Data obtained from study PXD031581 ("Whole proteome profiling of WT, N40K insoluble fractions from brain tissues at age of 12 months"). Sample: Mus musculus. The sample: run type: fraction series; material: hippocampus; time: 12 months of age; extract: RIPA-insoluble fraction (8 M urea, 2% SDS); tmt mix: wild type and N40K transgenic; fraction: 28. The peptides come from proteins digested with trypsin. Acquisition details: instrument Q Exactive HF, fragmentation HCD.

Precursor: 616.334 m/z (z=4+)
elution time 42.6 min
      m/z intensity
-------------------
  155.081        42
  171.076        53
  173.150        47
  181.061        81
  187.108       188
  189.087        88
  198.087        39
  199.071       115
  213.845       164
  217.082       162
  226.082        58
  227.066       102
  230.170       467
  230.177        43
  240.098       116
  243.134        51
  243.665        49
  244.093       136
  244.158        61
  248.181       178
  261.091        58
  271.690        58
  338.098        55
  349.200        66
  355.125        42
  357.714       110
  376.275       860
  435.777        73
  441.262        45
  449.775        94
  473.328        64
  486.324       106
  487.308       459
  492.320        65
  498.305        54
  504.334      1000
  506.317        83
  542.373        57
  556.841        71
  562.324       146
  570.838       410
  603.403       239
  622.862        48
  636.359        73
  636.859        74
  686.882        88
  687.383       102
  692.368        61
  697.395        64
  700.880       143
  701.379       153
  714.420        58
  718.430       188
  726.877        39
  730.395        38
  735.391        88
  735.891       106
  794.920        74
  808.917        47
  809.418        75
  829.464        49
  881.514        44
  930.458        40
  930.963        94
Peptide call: (+229.16)-RRGDALIEMESEQDVQK(+229.16) - 0.99
Formula: C97[13C]8H178N28[15N]2O35S
Calculated monoisotopic mass: 2461.3001 Da
Matched intensity: 75%
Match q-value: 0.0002
From protein: G-rich sequence factor 1 (Grsf1, Q8C5Q4)
Location: 191-207
Species: Mus musculus
Neutral mass: 2461.307 Da
Fragment assignments: y1 +K(+229.16) 376.275; y2 +Q 504.334; y3 +V 603.403; y4 +D 718.430; b2 +(+229.16)-RR 542.373; b2^2+ 271.690; b4 +GD 714.420; b4^2+ 357.714; b6^2+ +AL 449.775; b7^2+ +I 506.317; b8^2+ +E 570.838; b9^2+ +M 636.359; b10^2+ +E 700.880; b12^2+ +SE 808.917; b14^2+ +QD 930.458; y2-18 486.324; y2-17 487.308; y2-17^2+ 244.158; y5-17 829.464; b4-17 697.395; b4-17^2+ 349.200; b6-17 881.514; b6-17^2+ 441.262; b8-17^2+ 562.324; b10-17^2+ 692.368; b11-18^2+ 735.391; internal-ES-28 189.087; internal-ES-18 199.071; internal-ES 217.082; internal-IE 243.134; internal-QD 244.093; internal-EM 261.091; whole tag 230.170; b9^2+ 13C 636.859; b10^2+ 13C 701.379; b11-18^2+ 13C 735.891; b12^2+ 13C 809.418